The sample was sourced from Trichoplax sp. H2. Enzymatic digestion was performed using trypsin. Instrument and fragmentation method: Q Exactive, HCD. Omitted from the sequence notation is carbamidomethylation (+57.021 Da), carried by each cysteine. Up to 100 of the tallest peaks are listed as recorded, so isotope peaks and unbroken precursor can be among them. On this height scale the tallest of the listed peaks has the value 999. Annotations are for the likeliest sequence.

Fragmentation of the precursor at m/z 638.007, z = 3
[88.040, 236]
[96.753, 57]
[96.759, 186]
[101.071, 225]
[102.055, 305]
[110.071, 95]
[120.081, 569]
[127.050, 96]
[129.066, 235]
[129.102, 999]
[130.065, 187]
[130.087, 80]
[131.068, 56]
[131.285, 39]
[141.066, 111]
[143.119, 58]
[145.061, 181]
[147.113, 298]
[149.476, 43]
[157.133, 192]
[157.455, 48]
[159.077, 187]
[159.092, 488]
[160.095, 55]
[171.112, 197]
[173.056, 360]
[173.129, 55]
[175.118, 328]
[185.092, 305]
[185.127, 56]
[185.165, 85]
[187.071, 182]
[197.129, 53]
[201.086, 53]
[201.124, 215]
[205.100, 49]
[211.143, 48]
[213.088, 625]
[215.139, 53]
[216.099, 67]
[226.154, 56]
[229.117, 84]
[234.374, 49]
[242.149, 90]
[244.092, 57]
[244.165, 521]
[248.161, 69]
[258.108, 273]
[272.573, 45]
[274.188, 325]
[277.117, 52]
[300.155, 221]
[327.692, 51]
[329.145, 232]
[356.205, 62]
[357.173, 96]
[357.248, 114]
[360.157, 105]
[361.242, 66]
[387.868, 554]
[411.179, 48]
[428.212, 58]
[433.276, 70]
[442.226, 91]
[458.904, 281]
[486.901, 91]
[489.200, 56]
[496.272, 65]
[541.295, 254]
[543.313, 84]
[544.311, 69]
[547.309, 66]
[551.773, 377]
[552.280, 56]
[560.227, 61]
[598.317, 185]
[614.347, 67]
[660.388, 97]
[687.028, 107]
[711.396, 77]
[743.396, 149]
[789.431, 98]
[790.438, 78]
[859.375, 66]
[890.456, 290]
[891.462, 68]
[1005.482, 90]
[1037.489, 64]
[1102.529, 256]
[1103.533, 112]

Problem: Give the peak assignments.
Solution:
147.113 → y1
244.165 → y2
357.248 → y3
543.313 → y5
614.347 → y6
743.396 → y7
890.456 → y8
1005.482 → y9
1102.529 → y10
551.773 → y10++
185.127 → b2
300.155 → b3
442.226 → b5
541.295 → b6
711.396 → b8
129.102 → y1-H2O
130.087 → y1-NH3
226.154 → y2-H2O
157.133 → a2
242.149 → int AAV
258.108 → int ADA
329.145 → int ADAA
357.173 → int DAAV
88.040 → immonium D
102.055 → immonium E
120.081 → immonium F
891.462 → y8 M+1
1103.533 → y10 M+1

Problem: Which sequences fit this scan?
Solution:
- IADAAVIGVPDFEAGELPK [secure]

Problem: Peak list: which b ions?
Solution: b2, b3, b5, b6 and b8.

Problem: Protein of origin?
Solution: Luciferin 4-monooxygenase (TRIADDRAFT_20283, B3RK46, Trichoplax adhaerens), residues 456 to 474.

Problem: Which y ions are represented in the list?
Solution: y1, y2, y3, y5, y6, y7, y8, y9 and y10.